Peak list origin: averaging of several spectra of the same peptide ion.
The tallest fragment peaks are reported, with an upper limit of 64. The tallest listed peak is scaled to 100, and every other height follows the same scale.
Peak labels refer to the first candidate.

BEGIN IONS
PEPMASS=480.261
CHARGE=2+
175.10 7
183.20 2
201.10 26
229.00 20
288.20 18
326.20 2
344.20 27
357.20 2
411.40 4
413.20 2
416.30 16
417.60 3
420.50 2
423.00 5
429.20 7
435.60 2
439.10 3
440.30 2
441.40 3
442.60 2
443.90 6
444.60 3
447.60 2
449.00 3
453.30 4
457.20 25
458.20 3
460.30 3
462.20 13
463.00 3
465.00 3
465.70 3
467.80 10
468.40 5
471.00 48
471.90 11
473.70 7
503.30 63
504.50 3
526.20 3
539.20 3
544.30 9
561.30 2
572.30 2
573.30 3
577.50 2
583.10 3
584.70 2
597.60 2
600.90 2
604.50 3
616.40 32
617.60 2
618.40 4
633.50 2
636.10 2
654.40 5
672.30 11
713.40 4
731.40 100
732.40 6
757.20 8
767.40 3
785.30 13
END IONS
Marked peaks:
ion	m/z
y_1 +R	175.10
y_2 +I	288.20
y_3 +Q	416.30
y_4 +S	503.30
y_5 +L	616.40
y_6 +D	731.40
b_2 +DL	229.00
b_3 +D	344.20
b_4 +L	457.20
b_5 +S	544.30
b_6 +Q	672.30
b_7 +I	785.30
y_6-18	713.40
b_3-18	326.20
b_5-18	526.20
b_6-18	654.40
b_7-18	767.40
a_2	201.10
a_4	429.20
precursor-18^2	471.00
b_4 isotope	458.20
y_5 isotope	617.60
y_6 isotope	732.40
ID: DLDLSQIR
Probability: 99%
Also possible: none
Monoisotopic mass: 958.5084 Da
Matched intensity: 75%
Cleavages seen: 6 of 7
Protein's organism: Schizosaccharomyces pombe

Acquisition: Material from Schizosaccharomyces pombe was analysed. How were the ions fragmented? By CID. Fragments were measured at unit resolution, so match them within 0.5 m/z.